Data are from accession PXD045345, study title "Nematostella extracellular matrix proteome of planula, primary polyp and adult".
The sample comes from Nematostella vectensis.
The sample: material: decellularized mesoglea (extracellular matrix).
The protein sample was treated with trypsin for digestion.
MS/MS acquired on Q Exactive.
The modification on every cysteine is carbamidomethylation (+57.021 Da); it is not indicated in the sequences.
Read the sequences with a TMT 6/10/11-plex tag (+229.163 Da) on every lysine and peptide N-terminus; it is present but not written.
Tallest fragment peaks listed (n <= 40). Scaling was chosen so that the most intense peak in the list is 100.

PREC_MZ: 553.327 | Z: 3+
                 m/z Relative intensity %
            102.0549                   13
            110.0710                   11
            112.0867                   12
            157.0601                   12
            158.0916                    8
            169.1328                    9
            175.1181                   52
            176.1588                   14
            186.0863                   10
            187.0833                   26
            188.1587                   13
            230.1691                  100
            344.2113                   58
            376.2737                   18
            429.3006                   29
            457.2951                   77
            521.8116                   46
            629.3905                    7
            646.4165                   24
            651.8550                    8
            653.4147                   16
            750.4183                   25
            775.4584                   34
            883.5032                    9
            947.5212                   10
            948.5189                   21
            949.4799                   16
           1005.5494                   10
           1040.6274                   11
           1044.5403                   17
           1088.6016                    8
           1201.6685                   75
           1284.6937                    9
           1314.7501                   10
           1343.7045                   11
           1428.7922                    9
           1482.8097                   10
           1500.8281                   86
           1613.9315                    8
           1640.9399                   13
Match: NIPVTEENKR (99%)
Modified residues: only the fixed ones
Formula: C66[13C]8H126N18[15N]2O22
Calculated monoisotopic mass: 1656.9565 Da
Bond coverage: 6 of 9
Protein match: HECT-type E3 ubiquitin transferase (NEMVEDRAFT_v1g125752, A7SP65)
Protein's organism: Nematostella vectensis
Fragment annotation:
| m/z | ion |
|---|---|
| 230.1691 | cleaved tag |
| 457.2951 | b2 |
| 1201.6685 | y8 |
| 344.2113 | b1 |
| 175.1181 | y1 |
| 775.4584 | y4 |
| 429.3006 | a2 |
| 646.4165 | y3 |
| 653.4147 | b4 |
| 102.0549 | imm. E |
| 112.0867 | imm. R-NH3 |
| 1005.5494 | y6 |
| 1314.7501 | y9 |
| 883.5032 | b6 |
| 158.0916 | y1-NH3 |
| 629.3905 | y3-NH3 |